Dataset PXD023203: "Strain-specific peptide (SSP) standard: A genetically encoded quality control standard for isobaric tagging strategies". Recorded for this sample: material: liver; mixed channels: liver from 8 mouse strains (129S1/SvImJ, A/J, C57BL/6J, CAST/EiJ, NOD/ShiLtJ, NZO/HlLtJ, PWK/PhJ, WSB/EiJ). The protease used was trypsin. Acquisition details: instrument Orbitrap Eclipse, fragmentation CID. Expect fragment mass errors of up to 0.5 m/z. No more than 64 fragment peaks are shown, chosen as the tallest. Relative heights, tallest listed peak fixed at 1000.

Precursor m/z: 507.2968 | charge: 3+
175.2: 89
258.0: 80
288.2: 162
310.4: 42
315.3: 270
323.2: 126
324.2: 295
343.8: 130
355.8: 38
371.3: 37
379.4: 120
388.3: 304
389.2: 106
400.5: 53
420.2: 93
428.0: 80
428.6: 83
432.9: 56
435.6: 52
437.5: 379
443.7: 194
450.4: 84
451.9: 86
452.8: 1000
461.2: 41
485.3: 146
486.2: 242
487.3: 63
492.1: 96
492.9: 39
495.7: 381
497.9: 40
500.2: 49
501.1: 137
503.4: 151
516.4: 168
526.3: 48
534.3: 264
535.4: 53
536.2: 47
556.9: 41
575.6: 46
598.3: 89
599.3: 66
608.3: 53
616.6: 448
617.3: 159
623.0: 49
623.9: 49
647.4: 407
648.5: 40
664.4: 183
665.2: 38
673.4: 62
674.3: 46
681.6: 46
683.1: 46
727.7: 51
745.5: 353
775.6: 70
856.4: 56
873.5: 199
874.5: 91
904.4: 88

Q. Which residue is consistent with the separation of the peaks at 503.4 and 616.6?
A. They sit 113.2 apart, and that matches leucine or isoleucine (L/I) (residue mass 113.1).

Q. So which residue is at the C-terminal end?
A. Arginine, i.e. R.

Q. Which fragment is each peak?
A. 175.2 (y_1), 288.2 (y_2), 503.4 (y_4), 616.6 (y_5), 745.5 (y_6), 873.5 (y_7), 437.5 (y_7^2), 534.3 (b_3), 647.4 (b_4), 775.6 (b_5), 388.3 (b_5^2), 904.4 (b_6), 452.8 (b_6^2), 673.4 (b_10^2), 371.3 (y_3-H2O), 486.2 (y_4-NH3), 516.4 (b_3-H2O), 379.4 (b_5-H2O^2), 664.4 (b_10-H2O^2), 487.3 (y_4-NH3 13C), 535.4 (b_3 13C), 648.5 (b_4 13C), 874.5 (y_7 13C)

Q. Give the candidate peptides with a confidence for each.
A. (tmtpro)-GATIQELNTIR 99%

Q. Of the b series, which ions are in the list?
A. b3, b4, b5, b6 and b10.

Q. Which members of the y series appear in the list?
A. y1, y2, y4, y5, y6 and y7.

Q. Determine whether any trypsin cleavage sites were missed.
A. Missed cleavages: none.

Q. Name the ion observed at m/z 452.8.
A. For m/z 452.8, the assignment is b_6^2: the first 6 residues (GATIQE), charge 2+.